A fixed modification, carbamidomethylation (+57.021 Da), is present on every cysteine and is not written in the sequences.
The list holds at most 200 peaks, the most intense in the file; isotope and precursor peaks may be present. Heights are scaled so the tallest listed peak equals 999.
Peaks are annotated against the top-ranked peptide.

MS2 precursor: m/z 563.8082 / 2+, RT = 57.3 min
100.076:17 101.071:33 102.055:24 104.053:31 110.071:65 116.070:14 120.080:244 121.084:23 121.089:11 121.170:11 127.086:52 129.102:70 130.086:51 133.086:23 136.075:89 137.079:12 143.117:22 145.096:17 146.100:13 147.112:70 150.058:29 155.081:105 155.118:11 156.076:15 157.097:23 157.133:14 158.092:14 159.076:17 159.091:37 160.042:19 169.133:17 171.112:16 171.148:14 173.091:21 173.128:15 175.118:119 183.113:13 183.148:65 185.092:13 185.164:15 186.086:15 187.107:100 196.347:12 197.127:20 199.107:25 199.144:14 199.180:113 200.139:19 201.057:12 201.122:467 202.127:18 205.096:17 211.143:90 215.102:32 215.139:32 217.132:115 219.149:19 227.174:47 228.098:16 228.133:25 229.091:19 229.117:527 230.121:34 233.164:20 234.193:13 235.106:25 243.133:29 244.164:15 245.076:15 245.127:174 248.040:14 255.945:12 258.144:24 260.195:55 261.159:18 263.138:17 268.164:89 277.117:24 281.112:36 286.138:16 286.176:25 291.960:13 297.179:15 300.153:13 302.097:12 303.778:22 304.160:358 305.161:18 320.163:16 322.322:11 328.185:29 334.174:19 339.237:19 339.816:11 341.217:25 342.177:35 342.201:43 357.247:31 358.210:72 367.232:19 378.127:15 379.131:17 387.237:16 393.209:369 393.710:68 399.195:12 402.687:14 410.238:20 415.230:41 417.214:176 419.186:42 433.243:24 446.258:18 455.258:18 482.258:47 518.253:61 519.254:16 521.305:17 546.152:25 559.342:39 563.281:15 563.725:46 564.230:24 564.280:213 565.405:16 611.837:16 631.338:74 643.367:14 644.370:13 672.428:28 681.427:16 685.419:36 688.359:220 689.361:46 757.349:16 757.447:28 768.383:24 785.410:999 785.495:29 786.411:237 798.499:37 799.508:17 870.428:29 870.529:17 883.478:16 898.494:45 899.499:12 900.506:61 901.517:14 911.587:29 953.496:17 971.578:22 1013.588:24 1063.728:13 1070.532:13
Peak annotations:
175.118 → y(1)
304.160 → y(2)
419.186 → y(3)
518.253 → y(4)
631.338 → y(5)
688.359 → y(6)
785.410 → y(7)
393.209 → y(7)++
898.494 → y(8)
229.117 → b(2)
342.201 → b(3)
158.092 → y(1)-NH3
768.383 → y(7)-NH3
201.122 → a(2)
127.086 → internal PG-CO
143.117 → internal GL-CO
155.081 → internal PG
171.112 → internal GL
183.148 → internal LP-CO
187.107 → internal VD-CO
199.180 → internal LL-CO
211.143 → internal LP
215.102 → internal VD
227.174 → internal LL
245.076 → internal DE
268.164 → internal LPG
328.185 → internal LVD
367.232 → internal PGLV
482.258 → internal PGLVD
102.055 → imm. E
202.127 → a(2) isotope
230.121 → b(2) isotope
305.161 → y(2) isotope
393.710 → y(7)++ isotope
519.254 → y(4) isotope
689.361 → y(6) isotope
786.411 → y(7) isotope
899.499 → y(8) isotope
Peptide call: DLLPGLVDER
How sure: very high
Modifications: none | Monoisotopic mass: 1125.6030 Da | Precursor error: -1.0 ppm | Matched intensity: 57% | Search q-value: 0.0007 | Source protein: Serine/threonine-protein kinase 31-like (LOC116298377, A0A6P8I296) | Neutral mass: 1125.602 Da

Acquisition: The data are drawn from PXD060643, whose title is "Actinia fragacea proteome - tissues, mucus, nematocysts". Material from Actinia fragacea was analysed. Digested with trypsin. Peptides were fragmented with HCD and the spectra were recorded on Q Exactive HF.